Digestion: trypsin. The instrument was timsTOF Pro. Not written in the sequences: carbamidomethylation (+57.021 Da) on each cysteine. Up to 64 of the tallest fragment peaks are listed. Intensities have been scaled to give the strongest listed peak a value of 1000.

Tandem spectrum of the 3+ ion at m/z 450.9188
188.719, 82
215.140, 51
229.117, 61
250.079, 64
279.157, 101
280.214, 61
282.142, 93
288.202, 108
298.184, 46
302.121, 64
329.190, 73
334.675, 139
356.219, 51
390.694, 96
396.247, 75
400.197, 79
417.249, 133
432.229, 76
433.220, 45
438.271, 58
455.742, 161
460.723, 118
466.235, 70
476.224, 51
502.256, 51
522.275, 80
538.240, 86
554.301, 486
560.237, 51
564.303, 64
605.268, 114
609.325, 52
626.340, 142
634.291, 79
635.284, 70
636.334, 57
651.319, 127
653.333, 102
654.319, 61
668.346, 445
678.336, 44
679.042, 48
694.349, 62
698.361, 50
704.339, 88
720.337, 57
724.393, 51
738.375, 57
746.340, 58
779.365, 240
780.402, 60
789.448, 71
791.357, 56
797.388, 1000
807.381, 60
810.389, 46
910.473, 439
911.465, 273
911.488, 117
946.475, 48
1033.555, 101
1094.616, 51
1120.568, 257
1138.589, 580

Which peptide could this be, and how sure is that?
{"VLDLLENHEIR": "99%"}

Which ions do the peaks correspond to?
288.202	y2
417.249	y3
554.301	y4
668.346	y5
334.675	y5(2+)
797.388	y6
910.473	y7
455.742	y7(2+)
1138.589	y9
626.340	y10(2+)
651.319	y5-NH3
779.365	y6-H2O
1120.568	y9-H2O
780.402	b7-NH3
229.117	int. LD
356.219	int. LLE

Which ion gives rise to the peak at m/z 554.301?
The signal at m/z 554.301 corresponds to y4, namely the last 4 residues (HEIR), charge 1+.

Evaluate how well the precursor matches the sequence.
Taking 450.9174 as the calculated m/z, the error equals +3.1 ppm.

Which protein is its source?
Threonine--tRNA ligase (thrS, A5FP01), residues 563 to 573.

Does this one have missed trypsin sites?
No missed sites.